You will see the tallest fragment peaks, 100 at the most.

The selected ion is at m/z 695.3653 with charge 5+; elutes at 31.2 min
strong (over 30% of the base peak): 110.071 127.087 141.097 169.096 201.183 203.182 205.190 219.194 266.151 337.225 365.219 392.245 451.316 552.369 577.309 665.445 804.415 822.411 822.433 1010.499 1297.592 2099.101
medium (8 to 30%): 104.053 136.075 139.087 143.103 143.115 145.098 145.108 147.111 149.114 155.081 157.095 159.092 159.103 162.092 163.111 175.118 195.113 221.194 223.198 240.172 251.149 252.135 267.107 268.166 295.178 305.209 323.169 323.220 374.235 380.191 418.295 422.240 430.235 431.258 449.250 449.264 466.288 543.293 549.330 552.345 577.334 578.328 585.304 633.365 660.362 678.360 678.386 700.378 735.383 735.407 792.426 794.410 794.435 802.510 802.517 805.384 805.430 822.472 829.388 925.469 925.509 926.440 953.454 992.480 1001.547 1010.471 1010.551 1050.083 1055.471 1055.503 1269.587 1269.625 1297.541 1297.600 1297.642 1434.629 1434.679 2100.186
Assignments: 451.316 is y1; 552.369 is y2; 665.445 is y3; 802.510 is y4; 466.288 is y5²⁺; 430.235 is y8³⁺; 1001.547 is y14²⁺; 2099.101 is y15; 700.378 is y15³⁺; 392.245 is b1; 449.264 is b2; 577.334 is b3; 678.360 is b4; 735.383 is b5; 822.433 is b6; 953.454 is b7; 1010.499 is b8; 578.328 is y7-H2O²⁺; 431.258 is b2-H2O; 660.362 is b4-H2O; 804.415 is b6-H2O; 805.384 is b6-NH3; 992.480 is b8-H2O; 549.330 is a3; 794.435 is a6; 925.469 is a7; 252.135 is internal GPP; 266.151 is internal PPA; 268.166 is internal PAV; 323.169 is internal GPPA; 365.219 is internal PPAV; 380.191 is internal LEH; 104.053 is imm. M; 110.071 is imm. H
Best candidate: [iTRAQ8plex]-SGQTGSMGPPAVPPSFRPEDELEHLTK[iTRAQ8plex], 99%
Formula: C138[13C]14H242N40[15N]2O48S
Backbone bonds with an ion: 16 of 26
Observed mass: 3471.790 Da
Order not shown by the fragments: P9-V12, P14-E19, D20-L22

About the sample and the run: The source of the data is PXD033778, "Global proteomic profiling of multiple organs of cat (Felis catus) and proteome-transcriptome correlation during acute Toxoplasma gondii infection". Source species: Felis catus. Cats were orally infected with Toxoplasma gondii PRU cysts or given PBS, and six organs were harvested on day 7 post-infection. iTRAQ 8-plex proteomics compared infected and control cats in each organ. Enzymatic digestion was performed using trypsin. The mass spectrometer used for acquisition was TripleTOF 5600.